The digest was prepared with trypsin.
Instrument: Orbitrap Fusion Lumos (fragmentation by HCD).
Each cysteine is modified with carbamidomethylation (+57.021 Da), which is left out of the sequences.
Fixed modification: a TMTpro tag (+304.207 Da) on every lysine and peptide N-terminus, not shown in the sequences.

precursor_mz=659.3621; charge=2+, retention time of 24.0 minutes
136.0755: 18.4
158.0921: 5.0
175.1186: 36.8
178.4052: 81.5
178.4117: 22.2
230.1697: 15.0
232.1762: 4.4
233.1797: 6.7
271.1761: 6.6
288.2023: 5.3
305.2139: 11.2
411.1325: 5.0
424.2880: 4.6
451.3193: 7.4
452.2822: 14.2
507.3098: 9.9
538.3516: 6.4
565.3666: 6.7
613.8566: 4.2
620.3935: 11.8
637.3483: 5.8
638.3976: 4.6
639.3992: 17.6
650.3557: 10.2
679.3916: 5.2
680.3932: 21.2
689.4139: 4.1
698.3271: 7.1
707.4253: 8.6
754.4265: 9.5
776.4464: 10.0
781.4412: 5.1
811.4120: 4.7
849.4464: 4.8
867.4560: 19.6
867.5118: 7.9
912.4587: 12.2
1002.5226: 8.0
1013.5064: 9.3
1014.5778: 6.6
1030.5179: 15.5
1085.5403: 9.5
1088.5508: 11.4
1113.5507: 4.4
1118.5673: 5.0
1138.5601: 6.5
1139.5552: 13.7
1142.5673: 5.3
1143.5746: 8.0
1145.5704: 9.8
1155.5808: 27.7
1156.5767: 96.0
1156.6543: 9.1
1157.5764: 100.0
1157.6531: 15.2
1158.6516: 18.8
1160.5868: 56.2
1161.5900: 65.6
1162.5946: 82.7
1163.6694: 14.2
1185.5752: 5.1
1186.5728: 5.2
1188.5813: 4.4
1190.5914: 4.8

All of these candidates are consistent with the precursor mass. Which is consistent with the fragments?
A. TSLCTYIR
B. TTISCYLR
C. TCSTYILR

Best fit: B

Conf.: 0.99
Assigned peaks: [(136.0755, "Imm-Y"), (158.0921, "y1-NH3"), (175.1186, "y1"), (271.1761, "y2-NH3"), (288.2023, "y2"), (305.2139, "cleaved tag"), (507.3098, "b2"), (620.3935, "b3"), (650.3557, "p-H2O++"), (689.4139, "b4-H2O"), (698.3271, "y5"), (707.4253, "b4"), (811.4120, "y6"), (849.4464, "b5-H2O"), (867.4560, "b5"), (912.4587, "y7"), (1002.5226, "a6"), (1030.5179, "b6")]